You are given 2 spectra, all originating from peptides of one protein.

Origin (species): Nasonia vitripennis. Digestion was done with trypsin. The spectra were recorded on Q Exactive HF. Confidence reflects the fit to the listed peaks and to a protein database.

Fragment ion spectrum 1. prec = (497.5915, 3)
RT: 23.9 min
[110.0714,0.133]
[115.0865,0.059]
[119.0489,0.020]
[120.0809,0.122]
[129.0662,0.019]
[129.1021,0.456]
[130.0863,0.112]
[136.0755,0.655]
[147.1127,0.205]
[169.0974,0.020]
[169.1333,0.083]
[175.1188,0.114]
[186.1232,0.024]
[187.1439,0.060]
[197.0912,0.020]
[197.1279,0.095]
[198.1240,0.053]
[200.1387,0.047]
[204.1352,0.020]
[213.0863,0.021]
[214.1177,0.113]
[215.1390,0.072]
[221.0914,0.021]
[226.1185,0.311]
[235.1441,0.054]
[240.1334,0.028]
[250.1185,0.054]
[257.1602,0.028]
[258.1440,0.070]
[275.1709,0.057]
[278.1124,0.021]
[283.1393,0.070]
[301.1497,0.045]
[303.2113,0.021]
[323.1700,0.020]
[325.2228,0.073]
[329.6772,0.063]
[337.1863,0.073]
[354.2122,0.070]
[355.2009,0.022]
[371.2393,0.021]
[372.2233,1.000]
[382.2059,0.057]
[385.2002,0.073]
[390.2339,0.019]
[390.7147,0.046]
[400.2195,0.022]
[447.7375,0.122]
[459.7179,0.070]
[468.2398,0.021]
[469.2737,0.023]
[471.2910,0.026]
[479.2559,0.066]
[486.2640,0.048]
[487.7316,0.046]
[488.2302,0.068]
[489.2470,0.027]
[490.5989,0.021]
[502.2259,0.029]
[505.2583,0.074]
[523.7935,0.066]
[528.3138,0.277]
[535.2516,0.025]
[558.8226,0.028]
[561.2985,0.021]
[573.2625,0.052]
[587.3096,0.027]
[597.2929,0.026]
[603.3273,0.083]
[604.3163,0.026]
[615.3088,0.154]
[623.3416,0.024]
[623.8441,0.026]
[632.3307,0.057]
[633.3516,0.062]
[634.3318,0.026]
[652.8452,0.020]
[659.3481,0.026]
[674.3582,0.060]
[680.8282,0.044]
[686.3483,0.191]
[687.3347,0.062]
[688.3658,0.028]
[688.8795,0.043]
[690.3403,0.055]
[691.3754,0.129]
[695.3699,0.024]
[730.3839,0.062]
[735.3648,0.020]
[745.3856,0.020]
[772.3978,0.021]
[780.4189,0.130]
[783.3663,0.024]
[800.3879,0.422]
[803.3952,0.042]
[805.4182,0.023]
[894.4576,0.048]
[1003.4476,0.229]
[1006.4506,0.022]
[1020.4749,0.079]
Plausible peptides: {"LTRDEANYGVPQK": "very strong, 99%"}
Peak labels: 129.10: y1-H2O, 130.09: y1-NH3, 136.08: Y immonium, 147.11: y1, 186.12: b3²⁺, 187.14: a2, 197.13: b2-H2O, 198.12: int PQ-CO, 215.14: b2, 221.09: int YG, 226.12: int PQ, 250.12: int NY-CO, 257.16: y2-H2O, 258.14: y2-NH3, 275.17: y2, 278.11: int NY, 354.21: b3-NH3, 355.20: y3-NH3, 371.24: b3, 372.22: y3, 382.21: int GVPQ, 471.29: y4, 486.26: b4, 502.23: b9-NH3²⁺, 528.31: y5, 587.31: a5, 597.29: b5-H2O, 615.31: b5, 680.83: y12-NH3²⁺, 686.35: b6, 691.38: y6, 772.40: a7, 783.37: b7-NH3, 800.39: b7, 805.42: y7, 1003.45: b9-NH3, 1020.47: b9

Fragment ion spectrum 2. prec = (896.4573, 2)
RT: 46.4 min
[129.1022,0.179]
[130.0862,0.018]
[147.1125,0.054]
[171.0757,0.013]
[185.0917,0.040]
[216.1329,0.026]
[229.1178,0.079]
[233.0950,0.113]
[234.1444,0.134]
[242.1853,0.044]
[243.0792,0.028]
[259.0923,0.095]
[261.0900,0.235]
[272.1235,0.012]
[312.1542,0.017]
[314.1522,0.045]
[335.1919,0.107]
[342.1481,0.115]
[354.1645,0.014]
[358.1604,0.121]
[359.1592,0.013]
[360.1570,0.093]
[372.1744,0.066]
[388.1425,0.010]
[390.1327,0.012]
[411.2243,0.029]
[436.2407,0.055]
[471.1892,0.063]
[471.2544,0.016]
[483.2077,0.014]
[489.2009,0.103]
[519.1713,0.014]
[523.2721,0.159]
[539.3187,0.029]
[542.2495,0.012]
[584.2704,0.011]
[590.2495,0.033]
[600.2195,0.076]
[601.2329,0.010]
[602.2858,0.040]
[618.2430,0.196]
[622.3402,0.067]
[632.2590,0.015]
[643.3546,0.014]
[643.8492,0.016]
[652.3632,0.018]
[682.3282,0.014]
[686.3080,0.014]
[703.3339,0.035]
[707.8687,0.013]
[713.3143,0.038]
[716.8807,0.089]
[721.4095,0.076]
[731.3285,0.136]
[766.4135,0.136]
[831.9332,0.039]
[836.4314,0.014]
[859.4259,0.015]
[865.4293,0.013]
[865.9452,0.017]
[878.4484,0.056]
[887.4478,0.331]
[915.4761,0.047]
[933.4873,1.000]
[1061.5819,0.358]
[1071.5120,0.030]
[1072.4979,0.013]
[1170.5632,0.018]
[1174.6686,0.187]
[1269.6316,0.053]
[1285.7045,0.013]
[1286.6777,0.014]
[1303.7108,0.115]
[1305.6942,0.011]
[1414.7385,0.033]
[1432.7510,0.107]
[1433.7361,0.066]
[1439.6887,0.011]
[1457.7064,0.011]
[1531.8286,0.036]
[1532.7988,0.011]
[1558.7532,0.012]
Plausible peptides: {"EMVEELKPDVVSTTSK": "very strong, 99%"}
Peak labels: 129.10: y1-H2O, 130.09: y1-NH3, 147.11: y1, 216.13: y2-H2O, 229.12: int VE, 233.10: a2, 234.14: y2, 242.19: int LK, 243.08: b2-H2O, 259.09: int EE, 261.09: b2, 312.15: int PDV, 335.19: y3, 342.15: b3-H2O, 354.16: int EEL-H2O, 358.16: int VEE, 360.16: b3, 372.17: int EEL, 411.22: int PDVV, 436.24: y4, 471.19: b4-H2O, 489.20: b4, 523.27: y5, 590.25: a5, 618.24: b5, 622.34: y6, 643.35: y12-H2O²⁺, 643.85: y12-NH3²⁺, 652.36: y12²⁺, 703.33: a6, 707.87: y13-H2O²⁺, 713.31: b6-H2O, 716.88: y13²⁺, 721.41: y7, 731.33: b6, 766.41: y14²⁺, 831.93: y15²⁺, 836.43: y8, 859.43: b7, 887.45: precursor-H2O²⁺, 915.48: y9-H2O, 933.49: y9, 1061.58: y10, 1071.51: b9, 1170.56: b10, 1174.67: y11, 1269.63: b11, 1285.70: y12-H2O, 1286.68: y12-NH3, 1303.71: y12, 1414.74: y13-H2O, 1432.75: y13, 1439.69: b13-H2O, 1457.71: b13, 1531.83: y14, 1558.75: b14

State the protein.
Small ribosomal subunit protein RACK1 (100117752, A0A7M7QRJ8).

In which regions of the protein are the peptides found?
LTRDEANYGVPQK (45-57), EMVEELKPDVVSTTSK (265-280).

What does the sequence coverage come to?
That is 29 of 317 residues, so 9%.